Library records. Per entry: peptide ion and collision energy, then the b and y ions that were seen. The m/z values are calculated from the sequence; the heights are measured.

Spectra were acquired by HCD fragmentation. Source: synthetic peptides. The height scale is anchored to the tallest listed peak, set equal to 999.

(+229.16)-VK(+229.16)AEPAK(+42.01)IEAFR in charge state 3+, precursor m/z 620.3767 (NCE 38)
175.119[320] <y1>
322.187[40] <y2>
329.239[130] <b1>
343.752[150] <b2^2>
379.270[190] <b3^2>
393.224[280] <y3>
403.232[10] <y6^2>
443.792[999] <b4^2>
487.277[100] <y8^2>
492.318[150] <b5^2>
522.267[120] <y4>
527.837[210] <b6^2>
612.889[839] <b7^2>
635.351[170] <y5>
669.431[240] <b8^2>
686.497[40] <b2>
733.953[290] <b9^2>
757.534[20] <b3>
765.946[240] <y11^2>
769.471[110] <b10^2>
805.457[130] <y6>
843.006[70] <b11^2>
876.494[100] <y7>
886.576[110] <b4>
973.547[599] <y8>
1054.666[40] <b6>
1102.589[60] <y9>
1173.626[100] <y10>
1224.772[10] <b7>

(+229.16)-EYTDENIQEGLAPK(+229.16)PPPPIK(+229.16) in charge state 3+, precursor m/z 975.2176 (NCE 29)
342.236[50] <y4^2>
359.213[100] <b1>
376.276[310] <y1>
390.763[80] <y5^2>
439.289[180] <y6^2>
489.360[50] <y2>
522.276[50] <b2>
586.413[110] <y3>
666.444[500] <y8^2>
683.465[410] <y4>
701.963[170] <y9^2>
738.351[200] <b4>
780.518[370] <y5>
787.016[60] <y11^2>
867.393[90] <b5>
877.571[999] <y6>
915.566[30] <y13^2>
981.436[230] <b6>
1024.041[639] <b14^2>
1072.567[50] <b15^2>
1093.651[80] <y16^2>
1094.520[240] <b7>
1274.689[30] <b19^2>
1331.881[150] <y8>
1351.621[100] <b9>
1408.643[120] <b10>
1521.727[150] <b11>
1592.764[210] <b12>

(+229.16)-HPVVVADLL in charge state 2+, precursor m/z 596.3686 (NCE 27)
245.186[50] <y2>
331.713[120] <b4^2>
367.229[40] <b1>
381.247[140] <b5^2>
416.766[60] <b6^2>
474.279[999] <b7^2>
530.318[10] <y5>
530.821[60] <b8^2>
563.350[50] <b3>
662.419[60] <b4>
761.487[50] <b5>
832.524[30] <b6>
947.551[120] <b7>